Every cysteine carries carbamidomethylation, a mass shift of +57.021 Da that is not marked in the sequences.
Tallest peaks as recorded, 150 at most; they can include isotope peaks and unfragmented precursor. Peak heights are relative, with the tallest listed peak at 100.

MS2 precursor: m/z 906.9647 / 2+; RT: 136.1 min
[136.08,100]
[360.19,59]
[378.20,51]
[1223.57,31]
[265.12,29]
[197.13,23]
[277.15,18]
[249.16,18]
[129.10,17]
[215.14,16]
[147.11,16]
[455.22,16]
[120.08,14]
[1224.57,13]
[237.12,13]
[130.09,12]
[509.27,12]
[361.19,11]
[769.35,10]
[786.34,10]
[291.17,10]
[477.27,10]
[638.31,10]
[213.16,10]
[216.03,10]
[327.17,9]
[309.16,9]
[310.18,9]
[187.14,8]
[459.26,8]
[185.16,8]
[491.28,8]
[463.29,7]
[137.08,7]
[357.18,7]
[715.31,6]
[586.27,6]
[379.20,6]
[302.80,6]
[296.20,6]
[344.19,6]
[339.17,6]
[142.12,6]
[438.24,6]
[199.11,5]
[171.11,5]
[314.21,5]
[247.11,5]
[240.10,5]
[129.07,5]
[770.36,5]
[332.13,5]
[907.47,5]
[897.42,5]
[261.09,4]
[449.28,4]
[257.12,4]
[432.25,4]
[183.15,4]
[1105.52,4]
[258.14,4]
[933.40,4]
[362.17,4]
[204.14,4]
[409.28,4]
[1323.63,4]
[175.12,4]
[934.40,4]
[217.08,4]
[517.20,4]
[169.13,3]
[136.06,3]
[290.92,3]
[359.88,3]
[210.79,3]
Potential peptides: {"ITYLVPTQQMEAFSGK": "firm"}
PTMs: none | Chemical formula: C82H129N19O25S | Theoretical neutral mass: 1811.9128 Da | Share of listed intensity explained: 80% | Bonds covered: 12 of 15 | Protein's organism: Proteus mirabilis | Precursor neutral mass: 1811.915 Da
Interpreted peaks: 147.11 y1 | 204.14 y2 | 291.17 y3 | 438.24 y4 | 509.27 y5 | 638.31 y6 | 769.35 y7 | 897.42 y8 | 1223.57 y11 | 215.14 b2 | 378.20 b3 | 491.28 b4 | 129.10 y1-18 | 130.09 y1-17 | 197.13 b2-18 | 360.19 b3-18 | 187.14 a2 | 463.29 a4 | 171.11 internal-PT-28 | 185.16 internal-LV-28 | 199.11 internal-PT | 213.16 internal-LV | 237.12 internal-TY-28 | 247.11 internal-TY-18 | 249.16 internal-YL-28 | 257.12 internal-QQ | 261.09 internal-ME | 265.12 internal-TY | 277.15 internal-YL | 309.16 internal-PTQ-18 | 327.17 internal-PTQ | 332.13 internal-MEA | 455.22 internal-PTQQ | 477.27 internal-TYLV | 586.27 internal-PTQQM | 715.31 internal-PTQQME | 120.08 F immonium | 136.08 Y immonium | 137.08 Y immonium isotope | 361.19 b3-18 isotope | 379.20 b3 isotope | 1224.57 y11 isotope

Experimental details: Species listed for the study: Candida albicans and Proteus mirabilis HI4320. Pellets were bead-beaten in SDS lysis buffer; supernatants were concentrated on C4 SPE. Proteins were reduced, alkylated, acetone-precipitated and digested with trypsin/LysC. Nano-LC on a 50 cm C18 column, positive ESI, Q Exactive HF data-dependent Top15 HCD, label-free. Sample conditions: strain: HI4320; medium: KBM cell culture medium; treatment: none (unconditioned medium); time: 5 h. The enzyme used for digestion was trypsin. The instrument in this experiment was Q Exactive HF.